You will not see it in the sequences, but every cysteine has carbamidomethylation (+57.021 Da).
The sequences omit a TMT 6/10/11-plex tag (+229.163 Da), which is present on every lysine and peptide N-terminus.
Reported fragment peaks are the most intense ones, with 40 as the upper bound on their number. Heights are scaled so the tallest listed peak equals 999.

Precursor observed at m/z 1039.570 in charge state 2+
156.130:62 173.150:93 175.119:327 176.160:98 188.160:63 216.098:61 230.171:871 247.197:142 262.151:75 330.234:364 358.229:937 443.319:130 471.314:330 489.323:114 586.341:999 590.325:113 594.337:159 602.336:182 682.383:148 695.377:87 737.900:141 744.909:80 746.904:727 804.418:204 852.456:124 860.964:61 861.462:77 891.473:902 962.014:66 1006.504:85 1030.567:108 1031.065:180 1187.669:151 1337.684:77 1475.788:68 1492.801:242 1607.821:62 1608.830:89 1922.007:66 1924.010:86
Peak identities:
* 175.119 = y1+
* 216.098 = SQ internal
* 230.171 = cleaved tag
* 262.151 = y2+
* 330.234 = a1+
* 358.229 = b1+
* 443.319 = a2+
* 471.314 = b2+
* 586.341 = b3+
* 590.325 = y5+
* 602.336 = DEK internal
* 682.383 = y10++
* 695.377 = b8++
* 737.900 = y11-H2O++
* 744.909 = b9++
* 746.904 = y11++
* 804.418 = y12++
* 852.456 = b11++
* 860.964 = y13++
* 861.462 = y13++ isotope
* 891.473 = y8+
* 1006.504 = y9+
* 1030.567 = p-H2O++
* 1031.065 = p-NH3++
* 1187.669 = b6+
* 1492.801 = y11+
* 1607.821 = y12+
* 1608.830 = y12+ isotope
Match: QLDEKDAMVSQLSR (prob. 0.99)
Modifications: only the fixed ones
Formula: C82[13C]8H154N22[15N]2O29S
Monoisotopic mass: 2077.1243 Da
Share of listed intensity explained: 88%
Protein's organism: Mus musculus
Observed mass: 2077.125 Da

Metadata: Species sampled: Mus musculus. Sample conditions: strain: C57BL/6 background; material: tibialis anterior muscle; health: mixed: healthy and Duchenne muscular dystrophy models; time: 16 weeks of age; multiplexed genotypes: wild type, mdx, mdx52 (3 mice each); fraction: IEF fraction 45. Digested with trypsin. Instrument: Q Exactive; fragmentation: HCD.